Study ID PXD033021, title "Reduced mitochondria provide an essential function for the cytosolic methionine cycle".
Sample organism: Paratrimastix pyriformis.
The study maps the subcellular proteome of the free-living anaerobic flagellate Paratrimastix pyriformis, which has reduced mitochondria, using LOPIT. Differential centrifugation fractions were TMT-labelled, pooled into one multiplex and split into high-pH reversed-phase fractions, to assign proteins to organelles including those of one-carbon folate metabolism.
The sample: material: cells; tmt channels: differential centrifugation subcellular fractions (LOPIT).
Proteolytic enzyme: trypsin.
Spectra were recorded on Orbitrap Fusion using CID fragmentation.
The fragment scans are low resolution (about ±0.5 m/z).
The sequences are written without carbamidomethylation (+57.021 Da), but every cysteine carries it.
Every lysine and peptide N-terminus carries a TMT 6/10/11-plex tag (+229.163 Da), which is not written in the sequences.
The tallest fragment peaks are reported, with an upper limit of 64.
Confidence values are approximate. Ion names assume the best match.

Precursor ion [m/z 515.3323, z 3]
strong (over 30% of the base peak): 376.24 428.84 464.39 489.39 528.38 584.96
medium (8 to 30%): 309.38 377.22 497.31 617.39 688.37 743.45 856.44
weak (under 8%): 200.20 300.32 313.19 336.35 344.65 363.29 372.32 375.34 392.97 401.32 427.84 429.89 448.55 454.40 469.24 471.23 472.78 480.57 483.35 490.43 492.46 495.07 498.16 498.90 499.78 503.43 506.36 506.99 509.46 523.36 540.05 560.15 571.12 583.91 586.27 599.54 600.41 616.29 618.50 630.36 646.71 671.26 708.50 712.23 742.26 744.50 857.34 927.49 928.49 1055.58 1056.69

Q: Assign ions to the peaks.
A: 376.24 = y1+ +K, 489.39 = y2+ +L, 617.39 = y3+ +Q, 309.38 = y3++, 688.37 = y4+ +A, 344.65 = y4++, 401.32 = y5++ +L, 630.36 = b4+, 743.45 = b5+ +L, 372.32 = b5++, 856.44 = b6+ +L, 428.84 = b6++, 927.49 = b7+ +A, 464.39 = b7++, 1055.58 = b8+ +Q, 528.38 = b8++, 584.96 = b9++ +L, 600.41 = y3-NH3+, 377.22 = y1+ iso1, 490.43 = y2+ iso1, 618.50 = y3+ iso1, 744.50 = b5+ iso1, 857.34 = b6+ iso1, 928.49 = b7+ iso1, 1056.69 = b8+ iso1

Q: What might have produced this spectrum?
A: ALDTLLAQLK - almost certain, 99%

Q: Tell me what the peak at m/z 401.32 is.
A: The peak at m/z 401.32 is y5++: the last 5 residues (LAQLK), charge 2+.

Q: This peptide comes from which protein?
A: Flagellar-associated protein (PAPYR_5659, A0ABQ8ULV6), residues 522 to 531.

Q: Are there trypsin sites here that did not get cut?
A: None.